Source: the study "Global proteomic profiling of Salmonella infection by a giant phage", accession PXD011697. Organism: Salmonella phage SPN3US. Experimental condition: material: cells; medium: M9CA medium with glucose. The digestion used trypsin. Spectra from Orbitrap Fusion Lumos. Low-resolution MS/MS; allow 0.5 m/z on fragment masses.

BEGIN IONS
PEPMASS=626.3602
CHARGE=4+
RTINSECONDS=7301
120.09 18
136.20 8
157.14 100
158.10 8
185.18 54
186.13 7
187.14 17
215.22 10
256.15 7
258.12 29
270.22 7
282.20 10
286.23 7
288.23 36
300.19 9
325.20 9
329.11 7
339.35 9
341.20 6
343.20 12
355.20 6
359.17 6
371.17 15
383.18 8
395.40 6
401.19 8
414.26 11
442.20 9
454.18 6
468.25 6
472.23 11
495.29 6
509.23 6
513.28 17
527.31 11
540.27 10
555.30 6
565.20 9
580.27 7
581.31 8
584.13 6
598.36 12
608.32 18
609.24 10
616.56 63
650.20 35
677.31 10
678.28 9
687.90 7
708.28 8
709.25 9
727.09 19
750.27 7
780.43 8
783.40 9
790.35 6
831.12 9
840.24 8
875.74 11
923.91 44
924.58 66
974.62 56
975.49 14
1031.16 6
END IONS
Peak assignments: 288.23 = y2 +LR | 540.27 = y4 +HD | 677.31 = y5 +H | 339.35 = y5 2+ | 790.35 = y6 +L | 974.62 = y8 +AI | 727.09 = y12 2+ | 783.40 = y13 2+ +L | 840.24 = y14 2+ +L | 875.74 = y15 2+ +A | 923.91 = y16 2+ +P | 616.56 = y16 3+ | 1031.16 = y18 2+ +IT | 185.18 = b2 +AI | 256.15 = b3 +A | 371.17 = b4 +D | 442.20 = b5 +A | 555.30 = b6 +I | 708.28 = b14 2+ | 270.22 = y2-H2O | 831.12 = y14-H2O 2+ | 343.20 = a4 | 414.26 = a5 | 527.31 = a6 | 157.14 = a2 or y1-H2O | 650.20 = y17 3+ or b13-H2O 2+ | 975.49 = y8 M+1
Ranking:
1) AIADAITPALLHEVIAILHHDLR [0.99]
Modified residues: none
Formula: C114H188N32O31
Calculated monoisotopic mass: 2501.4118 Da
Precursor error: -0.1 ppm
Explained intensity: 59%
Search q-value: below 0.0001